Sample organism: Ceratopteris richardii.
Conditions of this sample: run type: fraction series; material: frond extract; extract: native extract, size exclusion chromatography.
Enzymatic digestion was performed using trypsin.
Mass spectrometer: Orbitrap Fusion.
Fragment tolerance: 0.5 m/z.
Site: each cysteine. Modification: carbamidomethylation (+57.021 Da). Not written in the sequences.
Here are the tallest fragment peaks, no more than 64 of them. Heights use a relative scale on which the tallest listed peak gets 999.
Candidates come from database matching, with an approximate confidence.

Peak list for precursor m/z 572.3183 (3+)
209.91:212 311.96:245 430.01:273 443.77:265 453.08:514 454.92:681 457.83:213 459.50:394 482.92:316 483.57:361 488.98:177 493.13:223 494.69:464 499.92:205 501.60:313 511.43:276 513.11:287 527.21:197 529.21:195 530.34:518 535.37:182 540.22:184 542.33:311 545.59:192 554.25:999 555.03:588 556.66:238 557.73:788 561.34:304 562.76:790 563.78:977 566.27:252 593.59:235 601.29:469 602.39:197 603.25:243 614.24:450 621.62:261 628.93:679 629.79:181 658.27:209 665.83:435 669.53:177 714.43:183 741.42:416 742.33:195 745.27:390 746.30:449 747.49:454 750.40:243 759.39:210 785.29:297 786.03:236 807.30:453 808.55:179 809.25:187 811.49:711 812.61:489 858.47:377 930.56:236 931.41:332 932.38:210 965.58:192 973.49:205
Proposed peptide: KVEYTEGPPLAAGGVVK
Confidence: near certain
Modifications: none
Formula: C78H127N19O24
Calculated monoisotopic mass: 1713.9301 Da
Precursor mass error: +1.7 ppm
Intensity explained: 33%
Backbone bonds with an ion: 7 of 16
Precursor neutral mass: 1713.933 Da
Peak labels: 443.77 (b8-H2O++); 453.08 (b8++); 454.92 (y10++); 459.50 (y5+); 483.57 (y11++); 501.60 (b9++); 530.34 (y6+); 557.73 (b10++); 593.59 (b11++); 601.29 (y7+); 602.39 (y7+ iso1); 603.25 (b5-H2O+); 628.93 (b12++); 714.43 (y8+); 750.40 (b6+); 807.30 (b7+); 811.49 (y9+); 965.58 (y11+)